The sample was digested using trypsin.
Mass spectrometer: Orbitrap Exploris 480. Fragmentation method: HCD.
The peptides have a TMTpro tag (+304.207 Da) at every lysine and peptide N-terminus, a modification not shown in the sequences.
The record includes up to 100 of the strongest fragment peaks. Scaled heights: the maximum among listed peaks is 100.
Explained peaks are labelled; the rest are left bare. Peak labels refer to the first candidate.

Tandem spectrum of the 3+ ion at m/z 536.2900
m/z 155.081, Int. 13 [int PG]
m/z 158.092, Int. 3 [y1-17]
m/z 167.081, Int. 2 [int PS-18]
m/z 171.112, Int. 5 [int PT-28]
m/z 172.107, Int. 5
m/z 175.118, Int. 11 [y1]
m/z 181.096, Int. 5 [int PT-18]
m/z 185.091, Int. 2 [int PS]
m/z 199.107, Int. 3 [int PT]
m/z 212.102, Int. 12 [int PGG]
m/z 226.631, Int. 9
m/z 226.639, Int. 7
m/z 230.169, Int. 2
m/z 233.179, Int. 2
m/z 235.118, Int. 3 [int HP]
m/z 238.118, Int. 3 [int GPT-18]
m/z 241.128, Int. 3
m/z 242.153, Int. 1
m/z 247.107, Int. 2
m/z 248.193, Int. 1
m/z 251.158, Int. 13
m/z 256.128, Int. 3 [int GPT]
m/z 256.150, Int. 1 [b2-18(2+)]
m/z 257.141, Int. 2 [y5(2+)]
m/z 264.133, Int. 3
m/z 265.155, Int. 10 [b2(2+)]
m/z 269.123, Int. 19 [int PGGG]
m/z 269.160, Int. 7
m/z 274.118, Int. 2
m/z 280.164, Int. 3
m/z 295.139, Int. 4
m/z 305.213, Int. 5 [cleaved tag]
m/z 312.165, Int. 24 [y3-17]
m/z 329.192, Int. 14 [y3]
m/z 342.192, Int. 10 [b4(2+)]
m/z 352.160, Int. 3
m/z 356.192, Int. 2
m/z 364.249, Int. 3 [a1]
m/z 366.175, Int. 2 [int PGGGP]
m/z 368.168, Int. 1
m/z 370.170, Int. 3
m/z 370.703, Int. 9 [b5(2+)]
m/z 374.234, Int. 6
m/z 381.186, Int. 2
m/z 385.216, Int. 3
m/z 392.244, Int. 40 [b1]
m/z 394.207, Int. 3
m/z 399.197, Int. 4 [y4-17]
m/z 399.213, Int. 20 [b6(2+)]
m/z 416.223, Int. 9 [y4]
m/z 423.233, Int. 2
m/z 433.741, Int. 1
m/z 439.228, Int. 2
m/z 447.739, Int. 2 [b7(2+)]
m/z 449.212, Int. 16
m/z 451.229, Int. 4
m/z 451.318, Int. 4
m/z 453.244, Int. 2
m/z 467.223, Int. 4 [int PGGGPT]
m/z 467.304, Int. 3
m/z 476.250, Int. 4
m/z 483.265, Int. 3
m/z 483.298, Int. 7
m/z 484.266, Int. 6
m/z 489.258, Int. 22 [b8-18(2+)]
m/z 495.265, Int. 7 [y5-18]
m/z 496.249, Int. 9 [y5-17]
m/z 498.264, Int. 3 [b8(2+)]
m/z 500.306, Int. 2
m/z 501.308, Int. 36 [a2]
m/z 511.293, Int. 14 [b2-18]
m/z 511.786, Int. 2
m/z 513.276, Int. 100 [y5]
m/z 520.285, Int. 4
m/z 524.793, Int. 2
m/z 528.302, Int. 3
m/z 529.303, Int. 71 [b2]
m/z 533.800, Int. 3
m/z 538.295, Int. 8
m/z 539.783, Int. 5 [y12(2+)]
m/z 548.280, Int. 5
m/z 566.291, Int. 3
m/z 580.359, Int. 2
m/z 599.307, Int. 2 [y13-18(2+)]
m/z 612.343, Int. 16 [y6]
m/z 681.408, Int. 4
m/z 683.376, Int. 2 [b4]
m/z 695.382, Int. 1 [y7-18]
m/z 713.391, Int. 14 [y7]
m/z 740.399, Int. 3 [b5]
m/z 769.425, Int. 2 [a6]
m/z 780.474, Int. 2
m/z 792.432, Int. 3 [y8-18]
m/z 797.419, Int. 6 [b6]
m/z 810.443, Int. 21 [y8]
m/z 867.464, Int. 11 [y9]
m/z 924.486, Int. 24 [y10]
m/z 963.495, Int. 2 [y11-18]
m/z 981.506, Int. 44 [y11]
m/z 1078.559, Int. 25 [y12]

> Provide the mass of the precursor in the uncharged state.
1605.848 Da; that is (m/z − 1.00728) times 3.

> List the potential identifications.
1) SHPGGGPTVPSPGR (99%)